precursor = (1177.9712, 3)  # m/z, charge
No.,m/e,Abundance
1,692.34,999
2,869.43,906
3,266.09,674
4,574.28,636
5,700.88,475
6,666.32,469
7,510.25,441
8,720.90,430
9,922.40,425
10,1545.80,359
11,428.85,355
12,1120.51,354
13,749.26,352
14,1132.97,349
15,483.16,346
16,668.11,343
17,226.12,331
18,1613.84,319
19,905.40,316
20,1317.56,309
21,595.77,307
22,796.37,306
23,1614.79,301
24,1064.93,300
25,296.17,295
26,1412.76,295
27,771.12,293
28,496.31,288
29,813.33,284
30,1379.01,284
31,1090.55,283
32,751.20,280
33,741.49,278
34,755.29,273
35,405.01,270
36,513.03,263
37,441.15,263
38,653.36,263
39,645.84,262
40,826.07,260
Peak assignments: no assignments
Interpretation: unassigned
Neutral mass: 3530.892 Da

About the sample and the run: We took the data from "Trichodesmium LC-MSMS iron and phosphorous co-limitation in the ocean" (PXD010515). Taxonomy: Trichodesmium erythraeum IMS101. Sample details: strain: IMS101. The digesting enzyme was trypsin. Data acquired on Orbitrap Fusion. MS2 resolution: low (0.5 m/z tolerance).